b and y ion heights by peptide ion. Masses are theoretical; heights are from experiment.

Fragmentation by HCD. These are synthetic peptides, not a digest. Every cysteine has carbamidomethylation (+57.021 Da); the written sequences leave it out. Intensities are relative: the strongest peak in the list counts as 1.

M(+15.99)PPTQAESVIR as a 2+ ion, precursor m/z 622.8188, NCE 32
175.119=0.130 y1+
245.095=0.110 b2+
288.203=0.040 y2+
342.148=0.030 b3+
387.271=0.020 y3+
401.725=0.010 y7++
443.196=0.020 b4+
452.248=0.020 y8++
474.303=0.130 y4+
500.775=0.370 y9++
549.301=0.670 y10++
571.254=0.020 b5+
603.346=0.130 y5+
642.292=0.010 b6+
674.383=0.290 y6+
802.442=0.260 y7+
903.489=0.300 y8+
1000.542=1.000 y9+
1097.595=0.140 y10+

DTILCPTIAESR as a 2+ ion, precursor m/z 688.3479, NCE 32
175.119=0.030 y1+
217.082=0.130 b2+
262.151=0.090 y2+
330.166=0.230 b3+
387.211=0.100 y7++
391.194=0.020 y3+
443.250=0.090 b4+
462.231=0.080 y4+
467.227=0.050 y8++
575.315=0.040 y5+
676.362=0.030 y6+
773.415=1.000 y7+
933.446=0.640 y8+
1046.530=0.340 y9+
1159.614=0.030 y10+

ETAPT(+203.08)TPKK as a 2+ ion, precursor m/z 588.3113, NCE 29
147.113=0.080 y1+
231.098=0.290 b2+
302.135=0.100 b3+
372.261=0.520 y3+
437.748=0.170 y6++
473.266=0.070 y7++
473.308=0.080 y4+
777.435=0.020 y5+
874.488=1.000 y6+
945.525=0.500 y7+

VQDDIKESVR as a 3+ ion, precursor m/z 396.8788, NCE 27
175.119=0.138 y1+
228.134=0.169 b2+
274.187=0.031 y2+
309.682=0.277 y5++
361.219=0.323 y3+
366.224=0.354 y6++
423.738=0.200 y7++
458.188=0.092 b4+
481.251=0.569 y8++
490.262=1.000 y4+
545.280=0.446 y9++
618.357=0.738 y5+
731.441=0.154 y6+
846.468=0.154 y7+
961.495=0.092 y8+

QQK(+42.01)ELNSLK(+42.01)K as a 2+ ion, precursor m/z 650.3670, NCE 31
147.113=0.430 y1+
257.124=0.310 b2+
317.218=1.000 y2+
427.230=0.090 b3+
430.302=0.180 y3+
517.334=0.490 y4+
586.338=0.060 y9++
631.377=0.700 y5+
744.461=0.860 y6+
873.504=0.860 y7+
983.516=0.080 b8+
1043.609=0.740 y8+

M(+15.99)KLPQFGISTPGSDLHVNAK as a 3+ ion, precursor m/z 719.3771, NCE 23
276.138=0.182 b2+
389.222=0.364 b3+
466.257=0.273 b8++
509.773=0.091 b9++
519.272=1.000 y10++
560.297=0.182 b10++
569.796=0.182 y11++
613.312=0.182 y12++
614.333=0.091 b5+
698.365=0.364 y14++
818.423=0.182 b7+
884.455=0.545 y17++
931.507=0.182 b8+
940.485=0.091 y9+
940.997=0.182 y18++
1037.537=0.909 y10+
1119.587=0.182 b10+
1225.617=0.182 y12+

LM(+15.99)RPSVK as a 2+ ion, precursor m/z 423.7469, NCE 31
147.113=1.000 y1+
246.181=0.070 y2+
293.687=0.050 y5++
301.160=0.150 b5++
367.205=0.140 y6++
417.228=0.130 b3+
430.266=0.180 y4+
586.367=0.270 y5+
601.313=0.350 b5+
700.381=0.490 b6+
733.403=0.280 y6+

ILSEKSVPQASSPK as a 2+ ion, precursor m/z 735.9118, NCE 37
147.113=0.110 y1+
227.175=0.240 b2+
244.166=0.460 y2+
314.207=0.090 b3+
331.198=0.180 y3+
418.230=0.080 y4+
443.250=0.040 b4+
489.267=0.110 y5+
514.790=0.070 y10++
617.325=0.040 y6+
622.828=0.050 y12++
658.377=0.070 b6+
679.370=0.060 y13++
714.378=1.000 y7+
757.445=0.050 b7+
813.446=0.130 y8+
900.479=0.340 y9+
1028.573=0.120 y10+
1157.616=0.060 y11+
1244.648=0.120 y12+

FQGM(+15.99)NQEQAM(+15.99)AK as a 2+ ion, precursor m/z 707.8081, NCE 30
147.113=0.150 y1+
218.150=0.260 y2+
276.134=0.640 b2+
333.156=0.150 b3+
365.185=0.280 y3+
436.222=0.390 y4+
480.191=0.130 b4+
564.281=0.190 y5+
634.274=0.120 y11++
693.324=0.340 y6+
821.382=0.160 y7+
935.425=0.300 y8+
1139.482=1.000 y10+

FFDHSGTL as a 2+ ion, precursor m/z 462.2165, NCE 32
132.102=1.000 y1+
233.150=0.270 y2+
295.144=0.070 b2+
317.635=0.030 b5++
346.145=0.050 b6++
514.262=0.330 y5+
547.230=0.180 b4+
629.289=0.510 y6+
634.262=0.170 b5+
691.283=0.270 b6+
776.357=0.640 y7+
792.331=0.260 b7+